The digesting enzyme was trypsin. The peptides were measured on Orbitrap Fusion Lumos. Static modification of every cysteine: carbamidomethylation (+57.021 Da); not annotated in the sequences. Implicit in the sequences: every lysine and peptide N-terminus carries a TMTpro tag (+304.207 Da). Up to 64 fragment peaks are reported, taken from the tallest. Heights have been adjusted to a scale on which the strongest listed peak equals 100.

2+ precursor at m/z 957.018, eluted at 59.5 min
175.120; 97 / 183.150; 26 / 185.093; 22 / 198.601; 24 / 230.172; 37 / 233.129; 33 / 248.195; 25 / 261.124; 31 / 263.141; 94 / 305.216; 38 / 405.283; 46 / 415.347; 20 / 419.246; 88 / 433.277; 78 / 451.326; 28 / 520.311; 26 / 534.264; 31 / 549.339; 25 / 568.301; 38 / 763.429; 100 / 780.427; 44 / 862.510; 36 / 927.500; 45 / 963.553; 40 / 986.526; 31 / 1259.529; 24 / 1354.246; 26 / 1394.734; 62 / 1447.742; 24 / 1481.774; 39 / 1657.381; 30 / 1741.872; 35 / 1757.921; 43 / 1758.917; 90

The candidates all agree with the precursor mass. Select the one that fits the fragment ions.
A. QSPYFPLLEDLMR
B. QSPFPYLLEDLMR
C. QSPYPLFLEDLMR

A, that is, QSPYFPLLEDLMR.

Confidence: very high, 99%
Fragment annotation: {"175.120": "y1", "419.246": "y3", "534.264": "y4", "986.526": "y8", "433.277": "b1", "520.311": "b2", "780.427": "b4", "927.500": "b5", "405.283": "a1", "568.301": "PLLED internal", "305.216": "cleaved tag"}